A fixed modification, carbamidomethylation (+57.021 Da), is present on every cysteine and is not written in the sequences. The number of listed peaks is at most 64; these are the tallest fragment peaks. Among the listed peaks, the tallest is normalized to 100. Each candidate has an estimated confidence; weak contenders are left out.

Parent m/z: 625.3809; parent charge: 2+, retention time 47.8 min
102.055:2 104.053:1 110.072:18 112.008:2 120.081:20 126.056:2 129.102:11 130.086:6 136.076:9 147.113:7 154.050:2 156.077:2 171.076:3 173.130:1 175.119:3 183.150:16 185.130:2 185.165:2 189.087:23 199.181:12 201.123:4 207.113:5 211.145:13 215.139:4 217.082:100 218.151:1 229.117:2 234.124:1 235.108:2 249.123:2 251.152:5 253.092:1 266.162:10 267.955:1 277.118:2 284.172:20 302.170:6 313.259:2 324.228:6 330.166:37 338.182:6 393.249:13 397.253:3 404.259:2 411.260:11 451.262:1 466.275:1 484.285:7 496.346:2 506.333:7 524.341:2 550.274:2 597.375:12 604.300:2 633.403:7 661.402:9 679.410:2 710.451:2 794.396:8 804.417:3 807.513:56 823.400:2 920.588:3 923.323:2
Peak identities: 147.113: y1; 284.172: y2; 397.253: y3; 484.285: y4; 597.375: y5; 710.451: y6; 807.513: y7; 404.259: y7 2+; 920.588: y8; 217.082: b2; 330.166: b3; 129.102: y1-H2O; 130.086: y1-NH3; 266.162: y2-H2O; 466.275: y4-H2O; 189.087: a2; 302.170: a3; 173.130: internal IS-CO; 183.150: internal IP-CO; 201.123: internal IS; 211.145: internal IP; 251.152: internal LH; 324.228: internal IIP; 338.182: internal SLH; 411.260: internal PIIS; 524.341: internal PIISL; 661.402: internal PIISLH; 102.055: E immonium; 110.072: H immonium
Leading candidate: SEIIPIISLHK
Estimated probability: 99%
Mods: none | Theoretical neutral mass: 1248.7442 Da | Error: +2.5 ppm | Matched intensity: 74% | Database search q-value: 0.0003 | Precursor neutral mass: 1248.747 Da

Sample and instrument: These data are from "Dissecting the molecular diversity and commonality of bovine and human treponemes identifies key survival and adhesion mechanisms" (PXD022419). Proteins were subjected to digestion with trypsin. The instrument was Q Exactive.